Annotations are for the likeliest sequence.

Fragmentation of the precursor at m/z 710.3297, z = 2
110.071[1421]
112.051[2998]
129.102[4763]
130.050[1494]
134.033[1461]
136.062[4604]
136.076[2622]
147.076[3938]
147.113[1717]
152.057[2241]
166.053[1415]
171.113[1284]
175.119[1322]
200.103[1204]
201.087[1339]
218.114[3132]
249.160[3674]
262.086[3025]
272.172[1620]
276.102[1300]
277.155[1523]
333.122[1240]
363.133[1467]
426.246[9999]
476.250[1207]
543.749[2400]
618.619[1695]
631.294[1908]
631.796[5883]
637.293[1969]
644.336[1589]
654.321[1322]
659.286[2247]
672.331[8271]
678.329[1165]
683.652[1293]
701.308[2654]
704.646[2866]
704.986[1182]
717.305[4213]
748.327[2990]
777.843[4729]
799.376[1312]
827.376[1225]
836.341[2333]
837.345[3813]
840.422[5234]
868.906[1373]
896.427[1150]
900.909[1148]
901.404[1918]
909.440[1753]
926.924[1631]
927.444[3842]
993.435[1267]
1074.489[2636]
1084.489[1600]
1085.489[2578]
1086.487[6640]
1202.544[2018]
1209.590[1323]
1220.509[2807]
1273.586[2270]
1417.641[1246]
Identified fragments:
147.076  y1 +Q
218.114  y2 +A
748.327  y7
672.331  b6
840.422  b8 +PA
927.444  b9 +S
1074.489  b10 +M[Oxidation]
1202.544  b11 +Q
1273.586  b12 +A
637.293  b12 2+
130.050  y1-NH3
200.103  y2-H2O
201.087  y2-NH3
654.321  b6-H2O
909.440  b9-H2O
1209.590  b12-CH4SO
644.336  a6
678.329  prec-CH4SO 2+
363.133  internal SM[Oxidation]Q
Candidates:
1. ELRDSAPASM[Oxidation]QAQ - 0.99
PTMs: oxidation on M10
Calculated monoisotopic mass: 1418.6460 Da
Precursor mass error: -0.8 ppm
Backbone bonds with an ion: 6 of 12
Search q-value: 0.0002
Taxon: Mus musculus
Neutral mass: 1418.645 Da

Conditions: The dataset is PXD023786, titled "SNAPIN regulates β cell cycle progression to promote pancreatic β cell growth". In terms of species, the sample is from Mus musculus. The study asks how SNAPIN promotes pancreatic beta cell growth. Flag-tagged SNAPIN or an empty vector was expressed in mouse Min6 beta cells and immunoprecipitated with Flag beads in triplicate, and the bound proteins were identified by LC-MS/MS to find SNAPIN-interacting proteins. Sample conditions: strain: Min6; material: pancreatic beta cell line cells; treatment: anti-Flag pull-down; extract: Flag immunoprecipitation eluate. Protein digestion was performed with trypsin. Instrument: Orbitrap Fusion Lumos, HCD.